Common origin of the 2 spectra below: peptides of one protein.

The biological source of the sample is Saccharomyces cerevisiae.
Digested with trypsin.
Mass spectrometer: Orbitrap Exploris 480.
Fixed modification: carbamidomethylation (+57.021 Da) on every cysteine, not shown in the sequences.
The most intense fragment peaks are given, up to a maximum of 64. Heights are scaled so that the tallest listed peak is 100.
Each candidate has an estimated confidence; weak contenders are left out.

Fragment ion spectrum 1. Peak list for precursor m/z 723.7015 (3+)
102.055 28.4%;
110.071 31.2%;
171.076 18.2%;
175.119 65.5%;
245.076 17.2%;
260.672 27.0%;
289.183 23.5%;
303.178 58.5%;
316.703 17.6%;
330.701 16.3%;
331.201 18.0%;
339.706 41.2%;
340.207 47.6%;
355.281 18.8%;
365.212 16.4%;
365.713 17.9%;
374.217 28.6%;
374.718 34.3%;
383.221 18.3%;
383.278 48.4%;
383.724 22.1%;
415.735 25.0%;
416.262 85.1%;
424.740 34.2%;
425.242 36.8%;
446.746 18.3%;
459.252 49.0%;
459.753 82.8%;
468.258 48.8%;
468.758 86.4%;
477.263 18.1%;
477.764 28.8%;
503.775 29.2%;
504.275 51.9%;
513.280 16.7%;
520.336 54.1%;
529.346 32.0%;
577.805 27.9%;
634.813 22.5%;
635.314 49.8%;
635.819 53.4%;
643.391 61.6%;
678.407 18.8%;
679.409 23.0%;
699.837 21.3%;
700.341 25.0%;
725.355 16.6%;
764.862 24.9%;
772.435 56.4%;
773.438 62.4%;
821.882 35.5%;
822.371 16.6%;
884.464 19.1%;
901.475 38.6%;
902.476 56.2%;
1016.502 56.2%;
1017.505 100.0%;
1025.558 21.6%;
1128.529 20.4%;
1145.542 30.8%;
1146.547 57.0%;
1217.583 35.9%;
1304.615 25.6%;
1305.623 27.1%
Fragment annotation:
y1 +R	175.119
y2 +Q	303.178
y3 +I	416.262
y4 +I	529.346
y5 +N	643.391
y6 +E	772.435
y7 +E	901.475
y8 +D	1016.502
y9 +E	1145.542
b3 +RLI	383.278
b4 +H	520.336
b4^2+	260.672
b5^2+ +G	289.183
b6 +T	678.407
b6^2+	339.706
b7^2+ +S	383.221
b9^2+ +TS	477.263
b12^2+ +AED	634.813
b6-18^2+	330.701
b7-18^2+	374.217
b8-18^2+	424.740
b9-18^2+	468.258
b10-18^2+	503.775
a3	355.281
int(ED)	245.076
E immonium	102.055
H immonium	110.071
b8-18^2+ 13C	425.242
Possible sequences:
1) RLIHGTSTSAEDEENIIQR: 99%

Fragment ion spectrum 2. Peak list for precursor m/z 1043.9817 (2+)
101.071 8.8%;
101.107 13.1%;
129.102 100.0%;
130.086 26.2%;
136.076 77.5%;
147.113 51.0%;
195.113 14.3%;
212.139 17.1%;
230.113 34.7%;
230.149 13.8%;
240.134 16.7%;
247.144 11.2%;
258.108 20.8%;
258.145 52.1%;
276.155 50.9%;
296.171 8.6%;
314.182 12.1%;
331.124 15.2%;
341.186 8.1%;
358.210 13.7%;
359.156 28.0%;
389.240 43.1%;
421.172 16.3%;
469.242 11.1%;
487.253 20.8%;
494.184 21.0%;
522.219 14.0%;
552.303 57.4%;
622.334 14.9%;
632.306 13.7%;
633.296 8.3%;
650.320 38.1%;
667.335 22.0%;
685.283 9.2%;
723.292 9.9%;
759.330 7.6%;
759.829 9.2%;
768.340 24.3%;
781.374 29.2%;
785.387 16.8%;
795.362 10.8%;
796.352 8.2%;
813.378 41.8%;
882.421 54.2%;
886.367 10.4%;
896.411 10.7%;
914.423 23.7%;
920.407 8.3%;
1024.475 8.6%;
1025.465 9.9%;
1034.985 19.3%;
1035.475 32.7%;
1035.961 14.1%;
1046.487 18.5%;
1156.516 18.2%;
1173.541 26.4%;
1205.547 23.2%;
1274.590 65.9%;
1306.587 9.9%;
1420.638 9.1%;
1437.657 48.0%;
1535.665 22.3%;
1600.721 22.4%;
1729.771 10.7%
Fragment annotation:
y1 +K	147.113
y2 +E	276.155
y3 +L	389.240
y4 +Y	552.303
y5 +D	667.335
y6 +N	781.374
y7 +T	882.421
y9 +QY	1173.541
y10 +T	1274.590
y11 +Y	1437.657
y12 +Y	1600.721
y13 +E	1729.771
b2 +KT	230.149
b3 +Q	358.210
b4 +E	487.253
b5 +Y	650.320
b6 +Y	813.378
b7 +T	914.423
b9 +QY	1205.547
b10 +T	1306.587
b11 +N	1420.638
b12 +D	1535.665
b12^2+	768.340
y1-18	129.102
y1-17	130.086
y2-18	258.145
y9-17	1156.516
y14-18^2+	920.407
b2-18	212.139
b4-18	469.242
b5-18	632.306
b6-18	795.362
b6-17	796.352
b7-18	896.411
b8-18	1024.475
b8-17	1025.465
b12-18^2+	759.330
b12-17^2+	759.829
a1	101.107
a6	785.387
p-18^2+	1034.985
p-17^2+	1035.475
int(TQ)	230.113
int(QE)	258.108
int(TND)	331.124
int(TQE)	359.156
int(QEY)	421.172
int(YTND)	494.184
int(TQEY)	522.219
Q immonium	101.071
Y immonium	136.076
Possible sequences:
1) KTQEYYTQYTNDYLEK: 99%

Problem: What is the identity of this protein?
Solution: Cell division control protein 53 (CDC53, Q12018).

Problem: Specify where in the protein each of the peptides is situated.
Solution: KTQEYYTQYTNDYLEK (231-246), RLIHGTSTSAEDEENIIQR (488-506).

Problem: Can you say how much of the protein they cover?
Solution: 35 of 815 residues, which is 4%.